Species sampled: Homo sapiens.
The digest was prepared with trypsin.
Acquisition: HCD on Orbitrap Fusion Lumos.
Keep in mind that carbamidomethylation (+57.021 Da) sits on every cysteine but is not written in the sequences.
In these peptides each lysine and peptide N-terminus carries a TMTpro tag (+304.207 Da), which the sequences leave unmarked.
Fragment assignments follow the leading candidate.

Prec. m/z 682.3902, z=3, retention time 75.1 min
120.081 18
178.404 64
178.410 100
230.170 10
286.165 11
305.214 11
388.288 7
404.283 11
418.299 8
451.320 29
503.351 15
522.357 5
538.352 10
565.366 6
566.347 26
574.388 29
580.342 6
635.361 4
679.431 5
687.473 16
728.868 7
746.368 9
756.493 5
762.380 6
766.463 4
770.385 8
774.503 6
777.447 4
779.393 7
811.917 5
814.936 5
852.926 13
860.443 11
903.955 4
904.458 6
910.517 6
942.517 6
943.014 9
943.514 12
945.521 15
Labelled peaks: {"y1 +K": 451.32, "b1 +L": 418.30, "b2 +F": 565.37, "b4 +PD": 777.45, "Imm-F": 120.08, "whole tag": 305.21}
Potential peptides:
- LFPDTPLALDANK + a sodium ion in place of a proton (+21.982 Da) (site open): 40%
Measured neutral mass: 2044.149 Da